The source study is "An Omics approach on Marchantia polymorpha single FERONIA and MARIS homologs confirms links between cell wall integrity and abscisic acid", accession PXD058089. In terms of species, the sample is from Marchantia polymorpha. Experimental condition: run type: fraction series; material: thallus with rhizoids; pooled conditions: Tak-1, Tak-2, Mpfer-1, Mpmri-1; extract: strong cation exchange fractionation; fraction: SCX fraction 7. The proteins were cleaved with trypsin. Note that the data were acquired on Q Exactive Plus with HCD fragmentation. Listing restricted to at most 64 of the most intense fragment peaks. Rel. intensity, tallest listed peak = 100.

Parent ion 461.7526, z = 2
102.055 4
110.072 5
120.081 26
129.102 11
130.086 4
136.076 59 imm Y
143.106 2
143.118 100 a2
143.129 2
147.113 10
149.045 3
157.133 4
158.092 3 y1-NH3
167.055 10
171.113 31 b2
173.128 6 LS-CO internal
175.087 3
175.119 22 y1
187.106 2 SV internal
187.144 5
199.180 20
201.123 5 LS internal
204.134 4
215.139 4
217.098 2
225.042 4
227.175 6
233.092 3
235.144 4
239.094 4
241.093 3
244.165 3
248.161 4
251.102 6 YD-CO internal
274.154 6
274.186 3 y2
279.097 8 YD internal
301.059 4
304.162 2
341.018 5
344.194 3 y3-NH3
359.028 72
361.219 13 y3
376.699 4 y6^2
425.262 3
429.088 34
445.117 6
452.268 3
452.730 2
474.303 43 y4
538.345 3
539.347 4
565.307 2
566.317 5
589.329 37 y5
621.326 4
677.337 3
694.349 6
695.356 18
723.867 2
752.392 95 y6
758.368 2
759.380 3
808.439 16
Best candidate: AVYDLSVR
Confidence in the match: confident
Calculated monoisotopic mass: 921.4920 Da | Matched intensity: 55% | Bond coverage: 6 of 7 | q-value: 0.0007 | Protein match: Anaphase-promoting complex subunit 4 WD40 domain-containing protein (AXG93_2884s1220, A0A176WL34) | Residues: 55-62 | Order not fixed by the main ion series: A1-V2